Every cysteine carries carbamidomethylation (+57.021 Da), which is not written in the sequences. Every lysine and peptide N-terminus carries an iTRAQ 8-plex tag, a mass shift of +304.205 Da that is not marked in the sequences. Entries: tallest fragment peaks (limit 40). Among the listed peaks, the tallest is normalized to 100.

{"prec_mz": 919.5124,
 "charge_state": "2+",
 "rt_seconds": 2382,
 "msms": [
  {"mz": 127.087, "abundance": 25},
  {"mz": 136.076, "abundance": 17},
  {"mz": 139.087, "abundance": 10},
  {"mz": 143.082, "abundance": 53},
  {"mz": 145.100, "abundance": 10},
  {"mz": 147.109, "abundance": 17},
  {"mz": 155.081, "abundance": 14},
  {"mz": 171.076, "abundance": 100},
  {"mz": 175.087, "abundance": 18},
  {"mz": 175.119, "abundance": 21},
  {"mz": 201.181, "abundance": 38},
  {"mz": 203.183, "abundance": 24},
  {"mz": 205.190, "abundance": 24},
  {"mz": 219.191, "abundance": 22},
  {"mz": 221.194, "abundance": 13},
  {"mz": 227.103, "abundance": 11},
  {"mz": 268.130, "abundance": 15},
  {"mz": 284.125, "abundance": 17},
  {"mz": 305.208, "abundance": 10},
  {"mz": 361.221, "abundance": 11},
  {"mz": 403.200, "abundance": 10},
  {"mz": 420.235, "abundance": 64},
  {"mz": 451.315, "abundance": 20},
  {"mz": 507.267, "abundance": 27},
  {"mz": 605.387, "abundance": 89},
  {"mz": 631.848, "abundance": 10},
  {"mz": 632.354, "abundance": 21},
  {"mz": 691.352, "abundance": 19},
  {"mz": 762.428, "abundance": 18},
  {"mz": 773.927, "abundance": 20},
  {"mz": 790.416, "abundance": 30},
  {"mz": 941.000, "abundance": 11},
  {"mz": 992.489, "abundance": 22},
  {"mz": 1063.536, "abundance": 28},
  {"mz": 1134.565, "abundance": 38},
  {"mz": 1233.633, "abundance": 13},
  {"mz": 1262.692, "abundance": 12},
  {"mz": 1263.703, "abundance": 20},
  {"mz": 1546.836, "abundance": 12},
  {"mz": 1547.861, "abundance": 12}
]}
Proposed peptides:
1. DSPSVW(+15.99)AAVPGK, 0.90
PTMs: oxidation on W6; Formula: C69[13C]14H132N20[15N]2O24; Calculated monoisotopic mass: 1837.0195 Da; Mass error: -5.0 ppm; Backbone bonds with an ion: 9 of 11; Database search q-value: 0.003; Observed mass: 1837.010 Da; Residues the ladder does not order: P3-S4, P10-G11
Marked peaks: y1 at 451.315, y3 at 605.387, b1 at 420.235, b2 at 507.267, b4 at 691.352, b5 at 790.416, b6 at 992.489, b7 at 1063.536, b8 at 1134.565, b9 at 1233.633, a5 at 762.428, whole tag at 305.208

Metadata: Taxonomy: Capra hircus. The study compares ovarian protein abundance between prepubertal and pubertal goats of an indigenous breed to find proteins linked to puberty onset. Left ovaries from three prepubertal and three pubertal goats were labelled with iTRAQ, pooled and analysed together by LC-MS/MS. Recorded for this sample: strain: Anhui white goat; material: ovary; itraq mix: prepubertal and pubertal ovaries. Cleaved with trypsin. The spectra were recorded on Q Exactive HF.